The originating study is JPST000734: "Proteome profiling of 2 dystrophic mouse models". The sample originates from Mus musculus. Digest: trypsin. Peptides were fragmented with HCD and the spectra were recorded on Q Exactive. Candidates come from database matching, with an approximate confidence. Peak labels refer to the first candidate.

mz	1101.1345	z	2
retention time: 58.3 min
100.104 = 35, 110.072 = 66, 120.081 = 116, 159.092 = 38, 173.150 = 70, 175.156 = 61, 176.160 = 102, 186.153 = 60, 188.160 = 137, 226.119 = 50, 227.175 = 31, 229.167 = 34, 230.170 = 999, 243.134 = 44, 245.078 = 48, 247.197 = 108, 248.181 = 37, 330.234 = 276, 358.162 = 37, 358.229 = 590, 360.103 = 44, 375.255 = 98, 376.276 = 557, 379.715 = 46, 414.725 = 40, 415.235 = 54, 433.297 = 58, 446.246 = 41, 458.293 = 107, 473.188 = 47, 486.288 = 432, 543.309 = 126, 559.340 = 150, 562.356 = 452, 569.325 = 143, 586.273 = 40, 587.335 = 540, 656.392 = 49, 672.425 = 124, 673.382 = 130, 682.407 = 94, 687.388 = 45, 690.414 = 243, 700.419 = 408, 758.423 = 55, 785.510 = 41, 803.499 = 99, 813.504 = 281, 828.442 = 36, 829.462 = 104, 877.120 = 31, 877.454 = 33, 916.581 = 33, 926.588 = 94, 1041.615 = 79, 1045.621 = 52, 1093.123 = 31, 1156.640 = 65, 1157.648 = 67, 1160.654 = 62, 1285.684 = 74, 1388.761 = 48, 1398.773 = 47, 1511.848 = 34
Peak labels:
mz,ion
159.092,imm(W)
227.175,II internal
230.170,whole tag
243.134,EL internal
245.078,DE internal
330.234,a1+
358.162,DEL internal
358.229,b1+
360.103,DDE internal
376.276,y1+
458.293,a2+
473.188,LDDE internal
486.288,b2+
559.340,a3+
562.356,y2+
569.325,b3-H2O+
587.335,b3+
672.425,a4+
673.382,y3-NH3+
682.407,b4-H2O+
690.414,y3+
700.419,b4+
785.510,a5+
803.499,y4+
813.504,b5+
916.581,y5+
926.588,b6+
1041.615,b7+
1045.621,y6+
1156.640,b8+
1157.648,b8+ isotope
1160.654,y7+
1285.684,b9+
1388.761,y9+
1398.773,b10+
1511.848,b11+
Best hit: (+229.16)-QQTIILDDELIQWK(+229.16) (0.99)
PTMs: a TMT 6/10/11-plex tag on the N-terminus and a TMT 6/10/11-plex tag on K14 | Calculated mass: 2200.2509 Da | Mass error: +1.6 ppm | Intensity explained: 79%